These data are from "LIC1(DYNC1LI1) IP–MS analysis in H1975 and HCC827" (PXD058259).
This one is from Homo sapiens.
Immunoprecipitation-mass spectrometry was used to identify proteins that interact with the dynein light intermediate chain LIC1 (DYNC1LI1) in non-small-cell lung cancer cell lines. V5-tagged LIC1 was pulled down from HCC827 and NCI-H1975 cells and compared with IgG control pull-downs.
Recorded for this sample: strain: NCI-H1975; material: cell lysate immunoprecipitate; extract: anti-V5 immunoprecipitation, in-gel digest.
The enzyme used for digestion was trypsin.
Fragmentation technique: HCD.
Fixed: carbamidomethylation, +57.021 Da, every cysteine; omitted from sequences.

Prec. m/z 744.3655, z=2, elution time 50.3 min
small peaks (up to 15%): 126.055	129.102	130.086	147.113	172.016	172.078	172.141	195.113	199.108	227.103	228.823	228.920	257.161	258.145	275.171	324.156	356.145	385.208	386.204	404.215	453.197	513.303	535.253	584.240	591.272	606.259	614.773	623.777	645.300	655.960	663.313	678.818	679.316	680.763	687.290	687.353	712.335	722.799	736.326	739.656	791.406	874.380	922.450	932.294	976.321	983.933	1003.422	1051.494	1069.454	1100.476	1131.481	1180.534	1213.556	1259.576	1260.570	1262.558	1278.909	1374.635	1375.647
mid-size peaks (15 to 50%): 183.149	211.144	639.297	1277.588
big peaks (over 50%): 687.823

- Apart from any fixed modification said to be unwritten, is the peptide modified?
  No, none.

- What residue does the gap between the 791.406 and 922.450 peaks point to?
  For a gap of 131.044, the match is methionine (M), with residue mass 131.040.

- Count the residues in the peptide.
  12 amino acid residues.

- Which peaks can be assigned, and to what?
  147.113 (y1 +K) | 275.171 (y2 +Q) | 404.215 (y3 +E) | 535.253 (y4 +M) | 663.313 (y5 +Q) | 791.406 (y6 +K) | 922.450 (y7 +M) | 1051.494 (y8 +E) | 1180.534 (y9 +E) | 1277.588 (y10 +P) | 639.297 (y10(2+)) | 1374.635 (y11 +P) | 687.823 (y11(2+)) | 211.144 (b2 +IP) | 1213.556 (b10) | 129.102 (y1-H2O) | 130.086 (y1-NH3) | 257.161 (y2-H2O) | 258.145 (y2-NH3) | 386.204 (y3-H2O) | 645.300 (y5-H2O) | 1259.576 (y10-H2O) | 1260.570 (y10-NH3) | 678.818 (y11-H2O(2+)) | 679.316 (b6-H2O) | 183.149 (a2) | 195.113 (int(PP)) | 199.108 (int(PE-CO)) | 227.103 (int(PE)) | 324.156 (int(PPE)) | 356.145 (int(PEE)) | 453.197 (int(PPEE)) | 584.240 (int(PPEEM)) | 712.335 (int(PPEEMK)) | 1375.647 (y11+i)

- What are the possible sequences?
  IPPEEMKQMEQK (confidence 99%)

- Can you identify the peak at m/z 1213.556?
  The ion b10 accounts for m/z 1213.556: the first 10 residues (IPPEEMKQME), charge 1+.

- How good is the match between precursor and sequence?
  The m/z should be 744.3653 in theory, so the error is +0.3 ppm.